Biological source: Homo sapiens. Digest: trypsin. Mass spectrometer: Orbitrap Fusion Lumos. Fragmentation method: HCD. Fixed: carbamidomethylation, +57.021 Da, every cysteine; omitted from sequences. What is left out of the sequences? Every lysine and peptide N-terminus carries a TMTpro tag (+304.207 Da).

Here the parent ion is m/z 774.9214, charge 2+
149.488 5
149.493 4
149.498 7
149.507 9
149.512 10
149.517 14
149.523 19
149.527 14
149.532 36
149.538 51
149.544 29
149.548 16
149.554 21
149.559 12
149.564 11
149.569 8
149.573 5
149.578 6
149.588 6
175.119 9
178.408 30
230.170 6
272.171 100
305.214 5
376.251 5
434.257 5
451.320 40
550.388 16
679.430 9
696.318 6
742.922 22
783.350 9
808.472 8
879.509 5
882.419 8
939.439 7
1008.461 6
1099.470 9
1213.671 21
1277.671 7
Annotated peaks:
272.171,y2
742.922,prec-CH4SO 2+
1213.671,b10-CH4SO
175.119,y1
1277.671,b10
305.214,tag ion
376.251,b1
Proposed peptide: AM(ox)IAAGLVDDPR
Conf.: 25%
Not ruled out: YSDAEDLK - 15%
Another sequence also explains some of the peaks.
Precursor neutral mass: 1547.828 Da